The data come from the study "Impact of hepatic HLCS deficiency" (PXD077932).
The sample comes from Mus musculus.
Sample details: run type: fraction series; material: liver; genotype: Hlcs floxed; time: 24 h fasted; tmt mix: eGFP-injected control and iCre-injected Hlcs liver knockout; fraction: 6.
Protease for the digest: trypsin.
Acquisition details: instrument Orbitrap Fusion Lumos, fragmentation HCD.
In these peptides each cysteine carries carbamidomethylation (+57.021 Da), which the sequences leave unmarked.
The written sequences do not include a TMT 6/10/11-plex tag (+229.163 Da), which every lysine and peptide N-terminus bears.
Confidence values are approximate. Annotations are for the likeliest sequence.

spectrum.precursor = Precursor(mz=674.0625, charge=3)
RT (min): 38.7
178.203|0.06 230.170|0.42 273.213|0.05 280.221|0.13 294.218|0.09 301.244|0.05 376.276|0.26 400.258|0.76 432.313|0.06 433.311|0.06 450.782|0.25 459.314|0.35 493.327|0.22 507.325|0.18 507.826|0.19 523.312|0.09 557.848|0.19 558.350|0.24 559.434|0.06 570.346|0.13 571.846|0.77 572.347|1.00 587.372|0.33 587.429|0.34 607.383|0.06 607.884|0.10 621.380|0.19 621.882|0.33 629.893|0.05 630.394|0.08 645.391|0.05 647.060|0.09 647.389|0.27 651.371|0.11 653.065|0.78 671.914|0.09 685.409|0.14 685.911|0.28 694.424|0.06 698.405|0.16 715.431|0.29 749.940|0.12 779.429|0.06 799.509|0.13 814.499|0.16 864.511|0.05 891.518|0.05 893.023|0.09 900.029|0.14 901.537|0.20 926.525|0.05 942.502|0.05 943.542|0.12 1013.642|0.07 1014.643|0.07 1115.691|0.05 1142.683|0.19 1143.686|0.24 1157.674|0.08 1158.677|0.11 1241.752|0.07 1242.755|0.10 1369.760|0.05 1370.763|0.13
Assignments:
572.347  b6 2+ M+1
571.846  b6 2+
400.258  b3 2+
230.170  tag ion
459.314  y2-CH4SO
587.429  b1
587.372  y3-CH4SO
715.431  y4-CH4SO
376.276  y1
450.782  b4 2+
1143.686  b6 M+1
1142.683  b6
507.826  b5 2+ M+1
621.380  b7 2+
507.325  b5 2+
814.499  y5-CH4SO
685.409  b8 2+
799.509  b3
943.542  y6-CH4SO
1158.677  y8-CH4SO M+1
651.371  y3
1242.755  b7 M+1
523.312  y2
294.218  b1 2+
1157.674  y8-CH4SO
1014.643  b5 M+1
1013.642  b5
1241.752  b7
779.429  y4
559.434  a1
1369.760  y10-CH4SO
Peptide: KPDTIEVQQM(+15.99)K
Assignment confidence: very high, 99%
Elemental formula: C80[13C]12H157N18[15N]3O26S
Error: +0.7 ppm
Share of listed intensity explained: 62%
Bonds covered: 9 of 10
Order not fixed by the main ion series: P2-D3